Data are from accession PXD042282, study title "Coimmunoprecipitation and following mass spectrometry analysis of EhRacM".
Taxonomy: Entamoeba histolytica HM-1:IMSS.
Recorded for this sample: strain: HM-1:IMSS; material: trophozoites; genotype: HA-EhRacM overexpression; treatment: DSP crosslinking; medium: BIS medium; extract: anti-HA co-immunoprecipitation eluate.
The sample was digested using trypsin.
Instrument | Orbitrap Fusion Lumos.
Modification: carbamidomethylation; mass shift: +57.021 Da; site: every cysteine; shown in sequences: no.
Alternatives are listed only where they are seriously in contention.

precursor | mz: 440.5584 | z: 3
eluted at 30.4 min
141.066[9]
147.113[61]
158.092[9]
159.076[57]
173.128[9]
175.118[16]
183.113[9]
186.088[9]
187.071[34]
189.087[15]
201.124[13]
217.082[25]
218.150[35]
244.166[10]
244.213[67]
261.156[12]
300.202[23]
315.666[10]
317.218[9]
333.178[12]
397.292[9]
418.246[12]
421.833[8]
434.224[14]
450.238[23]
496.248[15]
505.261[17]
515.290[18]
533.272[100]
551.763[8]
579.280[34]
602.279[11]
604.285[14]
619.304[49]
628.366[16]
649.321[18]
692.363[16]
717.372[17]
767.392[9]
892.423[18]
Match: KAFADPANATDAK
Confidence in the match: firm
Formula: C57H90N16O20; Theoretical neutral mass: 1318.6517 Da; Precursor mass error: +1.2 ppm; Matched intensity: 58%; Cleavages seen: 9 of 12; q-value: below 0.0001; Protein: Calponin homology domain protein, putative (EHI_199000, C4LWU6); Protein positions: 374-386; Species: Entamoeba histolytica; Residues the ladder does not order: K1-A4
Peak assignments:
b5	533.272
y1	147.113
int(AD-CO)	159.076
y6	619.304
y2	218.150
int(AD)	187.071
int(TD)	217.082
y5	505.261
int(TD-CO)	189.087
y4	434.224
y2-NH3	201.124
y3	333.178
b4	418.246
y6-NH3	602.279
b6++	315.666
int(AN-CO)	158.092
b2-NH3	183.113
int(AN)	186.088
b11++	551.763